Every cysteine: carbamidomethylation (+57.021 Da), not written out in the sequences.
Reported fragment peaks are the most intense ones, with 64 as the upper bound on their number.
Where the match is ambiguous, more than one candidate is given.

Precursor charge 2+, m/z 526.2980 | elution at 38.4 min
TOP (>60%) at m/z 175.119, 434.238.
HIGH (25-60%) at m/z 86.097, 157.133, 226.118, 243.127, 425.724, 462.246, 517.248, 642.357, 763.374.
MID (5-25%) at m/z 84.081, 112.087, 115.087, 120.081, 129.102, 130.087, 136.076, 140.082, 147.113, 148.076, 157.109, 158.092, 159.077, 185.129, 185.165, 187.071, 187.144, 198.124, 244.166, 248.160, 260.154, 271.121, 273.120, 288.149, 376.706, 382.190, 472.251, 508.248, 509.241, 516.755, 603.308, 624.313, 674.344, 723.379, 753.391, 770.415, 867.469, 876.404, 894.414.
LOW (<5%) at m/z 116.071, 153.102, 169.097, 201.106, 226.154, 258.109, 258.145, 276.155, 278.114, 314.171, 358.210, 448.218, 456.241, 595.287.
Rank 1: AIPQGLNNPK (99%)
Mods: none
Precursor error: -0.7 ppm
Share of listed intensity explained: 44%
Protein match: phosphoglycolate phosphatase (PBR_1011, D8DV75)
Position in protein: 85-94
Protein's organism: Segatella baroniae
Order taken from the database: A1-I2, G5-L6
Peak assignments: 434.238 y8^2, 642.357 y6, 86.097 immonium L/I, 157.133 a2, 425.724 y8-NH3^2, 867.469 y8, 770.415 y7, 129.102 y1-H2O, 84.081 immonium K-NH3, 244.166 y2, 147.113 y1, 753.391 y7-NH3, 185.129 b2, 624.313 int. PQGLNN, 130.087 y1-NH3, 472.251 y4, 226.154 y2-H2O, 358.210 y3

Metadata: In terms of species, the sample is from Segatella baroniae B14. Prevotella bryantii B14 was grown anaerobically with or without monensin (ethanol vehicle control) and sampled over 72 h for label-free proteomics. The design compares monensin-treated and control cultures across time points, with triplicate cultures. The sample: strain: B14; material: cells; medium: M2-B. Protein cleavage by trypsin. The peptide ions were fragmented by HCD; the mass spectrometer was Q Exactive HF.